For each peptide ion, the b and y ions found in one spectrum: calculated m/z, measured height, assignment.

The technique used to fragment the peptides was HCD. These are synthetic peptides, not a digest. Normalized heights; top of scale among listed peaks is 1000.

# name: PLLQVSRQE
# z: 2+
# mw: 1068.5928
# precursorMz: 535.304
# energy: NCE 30
m/z (Th)|Abund|assignment
972.547|230|y8
859.463|1000|y7
794.488|40|b7
746.379|620|y6
618.321|440|y5
551.355|60|b5
519.252|340|y4
486.777|10|y8^2
461.777|70|b8^2
452.287|140|b4
432.220|50|y3
430.235|70|y7^2
397.748|30|b7^2
324.228|210|b3
276.119|20|y2
211.144|790|b2
148.060|180|y1
//

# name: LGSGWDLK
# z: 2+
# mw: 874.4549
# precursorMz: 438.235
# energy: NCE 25
m/z (Th)|Abund|assignment
762.378|1000|y7
705.357|540|y6
618.325|140|y5
616.273|60|b6
561.303|50|y4
375.224|50|y3
353.182|30|y6^2
260.197|240|y2
258.145|40|b3
171.113|260|b2
147.113|60|y1
//

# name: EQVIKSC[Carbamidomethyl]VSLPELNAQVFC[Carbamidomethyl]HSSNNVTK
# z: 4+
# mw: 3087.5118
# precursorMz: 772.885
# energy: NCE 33
m/z (Th)|Abund|assignment
1491.701|148|y13
1420.664|180|y12
1292.605|426|y11
1193.537|1000|y10
1144.603|148|b10
1046.468|656|y9
1031.519|229|b9
972.965|820|y17^2
924.439|213|y16^2
886.438|590|y8
859.918|524|y15^2
845.419|131|b7
803.376|443|y14^2
749.379|853|y7
746.354|197|y13^2
710.836|115|y12^2
662.347|361|y6
648.979|426|y17^3
646.806|131|y11^2
598.356|66|b5
597.272|164|y10^2
575.315|197|y5
523.738|164|y9^2
470.261|229|b4
461.272|180|y4
443.723|115|y8^2
357.177|869|b3
347.229|262|y3
343.198|66|b6^2
258.108|885|b2
248.160|885|y2
147.113|606|y1
//

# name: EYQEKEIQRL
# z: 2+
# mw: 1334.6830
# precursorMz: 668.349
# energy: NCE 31
m/z (Th)|Abund|assignment
1043.584|600|y8
915.526|1000|y7
786.483|814|y6
658.388|971|y5
603.828|471|y9^2
602.801|486|b9^2
550.214|86|b4
529.346|486|y4
522.296|186|y8^2
421.172|200|b3
416.262|343|y3
293.113|100|b2
288.203|200|y2
//

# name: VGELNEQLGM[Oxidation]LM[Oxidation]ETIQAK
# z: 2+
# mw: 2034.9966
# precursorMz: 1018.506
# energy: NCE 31
m/z (Th)|Abund|assignment
1394.702|821|y12
1266.643|393|y11
1153.559|1000|y10
1096.538|179|y9
949.502|286|y8
940.473|107|b9
883.452|179|b8
836.418|286|y7
770.368|143|b7
689.383|250|y6
560.340|214|y5
513.267|179|b5
459.293|250|y4
346.208|500|y3
286.140|679|b3
218.150|357|y2
157.097|250|b2
147.113|464|y1
//

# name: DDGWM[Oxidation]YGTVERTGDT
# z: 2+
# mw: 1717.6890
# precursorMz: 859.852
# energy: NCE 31
m/z (Th)|Abund|assignment
1245.542|270|y11
1098.506|920|y10
935.443|1000|y9
878.421|270|y8
784.261|60|b6
777.374|280|y7
716.314|40|y12^2
678.305|380|y6
621.197|230|b5
549.263|260|y5
474.162|280|b4
393.162|40|y4
288.083|210|b3
235.092|60|y2
231.061|130|b2
120.066|70|y1
//

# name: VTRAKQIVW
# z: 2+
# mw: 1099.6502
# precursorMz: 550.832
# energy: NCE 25
m/z (Th)|Abund|assignment
896.568|170|b8
797.499|260|b7
684.415|90|b6
556.357|70|b5
545.308|10|y4
501.298|10|y8^2
448.787|1000|b8^2
417.250|10|y3
399.253|170|b7^2
357.224|20|b3
342.711|30|b6^2
304.166|180|y2
205.097|150|y1
201.123|10|b2
//

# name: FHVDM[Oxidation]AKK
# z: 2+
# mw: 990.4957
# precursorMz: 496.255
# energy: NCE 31
m/z (Th)|Abund|assignment
845.397|130|b7
717.302|120|b6
707.376|670|y6
646.265|50|b5
608.307|190|y5
499.230|60|b4
493.280|90|y4
422.721|760|y7^2
384.203|170|b3
285.135|1000|b2
275.208|90|y2
147.113|410|y1
//